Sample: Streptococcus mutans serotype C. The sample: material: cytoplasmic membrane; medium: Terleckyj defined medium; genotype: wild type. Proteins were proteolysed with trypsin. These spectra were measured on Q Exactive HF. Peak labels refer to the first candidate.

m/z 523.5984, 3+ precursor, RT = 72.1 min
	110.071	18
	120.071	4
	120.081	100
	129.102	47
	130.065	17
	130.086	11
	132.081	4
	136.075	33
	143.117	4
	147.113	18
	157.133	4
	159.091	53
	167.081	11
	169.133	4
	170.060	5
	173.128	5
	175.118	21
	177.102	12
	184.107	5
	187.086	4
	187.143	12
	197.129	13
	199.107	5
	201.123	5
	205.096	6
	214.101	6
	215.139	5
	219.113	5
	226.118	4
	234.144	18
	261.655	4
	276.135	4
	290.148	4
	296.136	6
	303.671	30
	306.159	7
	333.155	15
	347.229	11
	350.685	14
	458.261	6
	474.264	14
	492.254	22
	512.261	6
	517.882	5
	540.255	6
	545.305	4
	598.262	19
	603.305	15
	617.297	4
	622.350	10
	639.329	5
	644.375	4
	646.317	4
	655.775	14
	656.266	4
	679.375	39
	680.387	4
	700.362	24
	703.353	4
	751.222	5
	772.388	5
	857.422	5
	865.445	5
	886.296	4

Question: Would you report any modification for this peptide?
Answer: Negative.

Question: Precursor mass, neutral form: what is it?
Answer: First m/z − 1.00728, then × 3: 1567.773 Da.

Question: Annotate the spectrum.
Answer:
ion	m/z
y1	147.113
y2	234.144
y3	347.229
y5	622.350
y6	679.375
y7	865.445
b5	617.297
y1-H2O	129.102
y1-NH3	130.086
y4-NH3	458.261
y11-H2O++	646.317
internal-GFQ	333.155
immonium F	120.081
immonium W	159.091

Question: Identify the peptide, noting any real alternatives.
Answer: MKLEDSWGFQISK [99%]

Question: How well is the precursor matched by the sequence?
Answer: Expected m/z 523.5974; deviation +1.9 ppm.

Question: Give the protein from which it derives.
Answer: MarR family transcriptional regulator (IGS65_008795, A0AAX1K1X5), residues 1 to 13.

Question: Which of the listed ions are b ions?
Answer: b5.